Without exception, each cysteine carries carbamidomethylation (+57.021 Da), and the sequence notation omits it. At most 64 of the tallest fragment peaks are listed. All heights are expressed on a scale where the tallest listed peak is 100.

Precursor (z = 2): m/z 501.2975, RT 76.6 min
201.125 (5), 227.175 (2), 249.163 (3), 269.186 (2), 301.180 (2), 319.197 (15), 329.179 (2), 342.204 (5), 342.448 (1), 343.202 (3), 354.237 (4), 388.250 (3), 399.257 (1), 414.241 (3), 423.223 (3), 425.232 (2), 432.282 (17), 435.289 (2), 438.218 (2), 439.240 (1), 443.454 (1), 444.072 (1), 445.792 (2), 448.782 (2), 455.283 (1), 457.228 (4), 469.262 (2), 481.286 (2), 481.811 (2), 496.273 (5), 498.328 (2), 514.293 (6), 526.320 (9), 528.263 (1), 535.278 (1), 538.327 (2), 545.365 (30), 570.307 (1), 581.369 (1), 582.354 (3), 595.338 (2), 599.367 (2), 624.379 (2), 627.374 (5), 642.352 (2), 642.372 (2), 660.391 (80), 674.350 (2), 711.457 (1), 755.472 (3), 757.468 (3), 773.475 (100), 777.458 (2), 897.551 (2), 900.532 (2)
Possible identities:
1. DILDILATK: 99%
PTMs: none
Chemical formula: C45H80N10O15
Monoisotopic mass: 1000.5805 Da
Error: -0.0 ppm
Share of listed intensity explained: 72%
Bonds covered: 5 of 8
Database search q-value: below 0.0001
Precursor neutral mass: 1000.580 Da
Order taken from the database: D1-I2, A7-K9
Ions assigned:
m/z 319.20: y3
m/z 432.28: y4
m/z 545.37: y5
m/z 660.39: y6
m/z 773.48: y7
m/z 342.20: b3
m/z 457.23: b4
m/z 570.31: b5
m/z 755.47: y7-18
m/z 201.13: a2
m/z 227.18: int. IL
m/z 399.26: int. ILAT
m/z 455.28: int. ILDI

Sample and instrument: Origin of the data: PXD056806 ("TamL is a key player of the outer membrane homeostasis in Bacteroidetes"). The sample was obtained from Flavobacterium johnsoniae. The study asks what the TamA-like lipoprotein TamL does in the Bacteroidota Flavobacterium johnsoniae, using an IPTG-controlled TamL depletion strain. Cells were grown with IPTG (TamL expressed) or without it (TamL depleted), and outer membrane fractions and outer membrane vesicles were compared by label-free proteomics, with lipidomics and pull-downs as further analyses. The sample: medium: CYE medium. enzyme=trypsin. Mass spectrometer: timsTOF Pro.